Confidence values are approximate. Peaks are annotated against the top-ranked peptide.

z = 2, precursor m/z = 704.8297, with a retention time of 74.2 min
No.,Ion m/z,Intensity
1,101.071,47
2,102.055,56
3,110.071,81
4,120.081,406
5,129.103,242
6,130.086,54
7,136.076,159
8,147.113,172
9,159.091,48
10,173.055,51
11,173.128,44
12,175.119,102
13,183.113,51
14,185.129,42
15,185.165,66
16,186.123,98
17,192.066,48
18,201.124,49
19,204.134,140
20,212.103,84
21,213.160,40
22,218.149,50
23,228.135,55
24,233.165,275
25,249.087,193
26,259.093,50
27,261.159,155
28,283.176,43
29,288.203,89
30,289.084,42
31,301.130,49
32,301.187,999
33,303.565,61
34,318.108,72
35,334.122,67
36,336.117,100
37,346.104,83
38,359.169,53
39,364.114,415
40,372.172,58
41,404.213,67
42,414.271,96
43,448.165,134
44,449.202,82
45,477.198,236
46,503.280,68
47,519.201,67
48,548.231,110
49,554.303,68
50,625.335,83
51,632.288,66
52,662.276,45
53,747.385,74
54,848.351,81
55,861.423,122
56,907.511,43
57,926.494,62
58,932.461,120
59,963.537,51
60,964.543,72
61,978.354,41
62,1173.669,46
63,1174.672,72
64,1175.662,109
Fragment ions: 129.103 is y1-H2O, 130.086 is y1-NH3, 136.076 is immonium Y, 147.113 is y1, 159.091 is immonium W, 173.055 is internal GD, 185.129 is internal LA, 186.123 is y2-H2O, 192.066 is b1, 204.134 is y2, 249.087 is b2, 283.176 is y3-H2O, 301.130 is internal NW, 301.187 is y3, 334.122 is internal WM(ox), 336.117 is a3, 346.104 is b3-H2O, 364.114 is b3, 414.271 is y4, 448.165 is internal NWM(ox), 449.202 is a4, 477.198 is b4, 519.201 is internal ANWM(ox), 548.231 is b5, 662.276 is b6, 747.385 is y6, 848.351 is b7, 861.423 is y7, 932.461 is y8
Best candidate: (fo)-YGDLANWM(ox)IPGK (80%); (fo)-YGDLANW(ox)MIPGK (10%)
These differ only in where the modification sits.
Measured neutral mass: 1407.645 Da

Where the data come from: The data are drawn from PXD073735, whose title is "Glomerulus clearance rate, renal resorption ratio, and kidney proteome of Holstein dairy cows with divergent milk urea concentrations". The sample was obtained from Bos taurus. Sample conditions: strain: German Holstein; material: kidney cortex and medulla; medium: total mixed ration, 15% crude protein. Protein digestion was performed with trypsin. Which instrument? Q Exactive HF.